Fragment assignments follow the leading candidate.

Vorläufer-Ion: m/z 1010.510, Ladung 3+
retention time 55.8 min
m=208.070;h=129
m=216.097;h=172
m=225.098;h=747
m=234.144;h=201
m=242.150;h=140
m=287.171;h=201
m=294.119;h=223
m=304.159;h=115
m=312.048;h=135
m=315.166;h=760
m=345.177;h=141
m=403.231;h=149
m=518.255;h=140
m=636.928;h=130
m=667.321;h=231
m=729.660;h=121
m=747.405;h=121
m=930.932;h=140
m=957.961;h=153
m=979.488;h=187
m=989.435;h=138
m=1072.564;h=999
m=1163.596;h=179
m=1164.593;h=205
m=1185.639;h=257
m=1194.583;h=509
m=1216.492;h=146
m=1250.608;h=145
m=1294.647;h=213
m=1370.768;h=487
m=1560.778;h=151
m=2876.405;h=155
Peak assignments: y9 = 1072.564, b3 = 315.166, y12 = 1370.768, y10 = 1185.639, a3 = 287.171, b18 2+ = 979.488, int QS = 216.097, y3 = 403.231, int TKD = 345.177, int LQ = 242.150, y4 = 518.255, y6 = 747.405, y2 = 304.159
Best candidate: [+43.0058]-SALQSINEWAAQTTDGKLPEVTKDVER (confidence 0.90)
Theoretical neutral mass: 3028.5102 Da | Matched intensity: 49% | Protein match: Serpin H1 (SERPINH1, P50454) | Stretches of unproven order: S1-L3, Q4-D15, G16-K17, P19-V21, T22-K23, E26-R27

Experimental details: Organism of origin: Homo sapiens. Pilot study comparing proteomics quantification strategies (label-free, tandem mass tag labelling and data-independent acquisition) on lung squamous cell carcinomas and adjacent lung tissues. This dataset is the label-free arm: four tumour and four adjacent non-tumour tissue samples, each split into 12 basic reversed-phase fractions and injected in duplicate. The sample: material: lung tissue; clinical group: lung squamous cell carcinoma tumor; method: label-free LC-MS/MS, Q Exactive, basic reversed-phase fractionation; fraction: bRPLC fraction 05. Digest: trypsin. How were the ions fragmented? By HCD.